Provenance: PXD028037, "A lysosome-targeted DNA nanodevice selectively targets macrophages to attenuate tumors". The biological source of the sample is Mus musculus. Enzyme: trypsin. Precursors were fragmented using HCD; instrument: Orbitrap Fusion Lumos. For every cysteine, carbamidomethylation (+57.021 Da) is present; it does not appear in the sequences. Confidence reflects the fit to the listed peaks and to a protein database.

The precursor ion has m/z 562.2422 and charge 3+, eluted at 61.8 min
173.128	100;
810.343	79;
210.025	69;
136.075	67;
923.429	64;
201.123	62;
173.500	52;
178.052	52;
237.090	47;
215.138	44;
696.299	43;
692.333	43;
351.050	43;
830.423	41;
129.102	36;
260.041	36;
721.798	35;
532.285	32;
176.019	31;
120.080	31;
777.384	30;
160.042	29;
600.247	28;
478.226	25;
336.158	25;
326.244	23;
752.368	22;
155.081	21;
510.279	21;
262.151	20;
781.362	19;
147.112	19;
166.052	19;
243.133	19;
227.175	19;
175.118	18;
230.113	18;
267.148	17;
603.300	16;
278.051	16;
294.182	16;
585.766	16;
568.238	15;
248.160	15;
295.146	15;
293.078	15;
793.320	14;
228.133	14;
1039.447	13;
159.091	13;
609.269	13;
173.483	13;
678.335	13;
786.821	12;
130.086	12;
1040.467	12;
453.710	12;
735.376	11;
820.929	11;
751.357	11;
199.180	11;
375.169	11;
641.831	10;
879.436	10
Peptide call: LEGWCCQMDKETK [0.90]
Modifications: only the fixed ones
Formula: C69H109N19O24S3
Theoretical neutral mass: 1683.7055 Da
Mass error: -0.4 ppm
Bonds covered: 7 of 12
Protein match: Disks large-associated protein 4 (Dlgap4, B1AZP2)
Organism: Mus musculus
Measured neutral mass: 1683.705 Da
Order not shown by the fragments: L1-E2, G3-W4, M8-E11
Peak identities:
ion	m/z
y1 +K	147.112
y2 +T	248.160
y6	751.357
y7 +Q	879.436
y8 +C	1039.447
y9++ +C	600.247
y11++ +GW	721.798
b2 +LE	243.133
y1-H2O	129.102
y1-NH3	130.086
y5-NH3	603.300
a2	215.138
immonium W	159.091